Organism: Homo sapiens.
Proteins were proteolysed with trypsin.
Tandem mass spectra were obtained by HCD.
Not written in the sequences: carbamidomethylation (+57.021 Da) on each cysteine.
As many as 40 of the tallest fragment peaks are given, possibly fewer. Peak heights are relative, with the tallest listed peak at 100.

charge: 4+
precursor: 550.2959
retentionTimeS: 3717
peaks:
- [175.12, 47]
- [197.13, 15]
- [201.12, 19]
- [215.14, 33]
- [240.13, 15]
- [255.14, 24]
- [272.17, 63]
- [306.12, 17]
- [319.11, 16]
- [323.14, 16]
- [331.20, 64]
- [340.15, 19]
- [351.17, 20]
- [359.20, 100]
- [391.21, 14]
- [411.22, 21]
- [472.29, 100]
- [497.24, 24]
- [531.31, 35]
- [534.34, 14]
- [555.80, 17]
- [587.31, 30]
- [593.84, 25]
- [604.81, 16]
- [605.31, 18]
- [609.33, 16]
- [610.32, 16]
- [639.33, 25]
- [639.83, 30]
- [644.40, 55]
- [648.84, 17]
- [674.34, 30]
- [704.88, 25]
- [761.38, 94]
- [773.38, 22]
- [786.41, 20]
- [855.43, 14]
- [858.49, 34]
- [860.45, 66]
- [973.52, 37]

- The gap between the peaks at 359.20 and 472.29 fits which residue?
  gap=113.09; residue=leucine or isoleucine (L/I); residue mass=113.08

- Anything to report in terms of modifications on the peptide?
  No, none to report.

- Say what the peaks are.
  472.29 -> y4, 359.20 -> y3, 761.38 -> y7, 860.45 -> y8, 272.17 -> y2, 175.12 -> y1, 973.52 -> y9, 587.31 -> y5, 639.83 -> y12-NH3++, 674.34 -> y6, 704.88 -> y13++, 639.33 -> y12-H2O++, 255.14 -> y2-NH3, 773.38 -> b6-NH3, 786.41 -> y14++, 201.12 -> LS internal, 605.31 -> b10-NH3++ 13C, 555.80 -> y10++, 610.32 -> b5-NH3, 604.81 -> b10-NH3++, 609.33 -> b5-H2O, 323.14 -> QGH internal, 240.13 -> b2-NH3, 855.43 -> b15-NH3++

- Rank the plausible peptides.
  {"QKELQYLQGHLVSSDLSPR": "high"}
Looks chimeric with: EIDVISIPSK (2+, m/z 550.81): 331.20 -> y3, 531.31 -> y5, 644.40 -> y6, 858.49 -> y8